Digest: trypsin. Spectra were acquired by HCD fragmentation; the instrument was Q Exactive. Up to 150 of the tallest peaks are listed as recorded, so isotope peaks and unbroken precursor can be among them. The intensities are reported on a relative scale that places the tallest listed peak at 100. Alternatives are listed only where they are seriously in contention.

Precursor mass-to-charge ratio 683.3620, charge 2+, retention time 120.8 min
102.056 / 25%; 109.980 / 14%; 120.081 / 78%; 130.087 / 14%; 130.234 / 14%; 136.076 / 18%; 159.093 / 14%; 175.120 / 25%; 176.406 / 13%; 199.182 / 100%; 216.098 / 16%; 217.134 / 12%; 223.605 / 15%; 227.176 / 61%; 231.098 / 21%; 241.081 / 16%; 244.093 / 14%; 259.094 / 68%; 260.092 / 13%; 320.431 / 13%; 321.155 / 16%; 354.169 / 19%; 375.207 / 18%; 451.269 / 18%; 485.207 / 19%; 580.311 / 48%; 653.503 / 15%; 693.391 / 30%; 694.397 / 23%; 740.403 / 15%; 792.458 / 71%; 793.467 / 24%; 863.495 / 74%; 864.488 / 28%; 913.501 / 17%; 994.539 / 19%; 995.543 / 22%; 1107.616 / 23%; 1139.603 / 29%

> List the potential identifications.
EELMAVLELYR - high, 99%

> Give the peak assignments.
y7 = 863.495; y6 = 792.458; b2 = 259.094; y4 = 580.311; y5 = 693.391; a1 = 102.056; y1 = 175.120; y6 isotope = 793.467; y9 = 1107.616; y5 isotope = 694.397; y8 isotope = 995.543; a2 = 231.098; y8 = 994.539; b4-18 = 485.207; b3-18 = 354.169; y3 = 451.269; immonium Y = 136.076; b2-18 = 241.081; y2-17 = 321.155

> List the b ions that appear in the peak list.
b2.

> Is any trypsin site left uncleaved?
No missed sites.

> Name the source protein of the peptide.
Two pore calcium channel protein 1 (Tpcn1, Q9EQJ0), residues 719 to 729.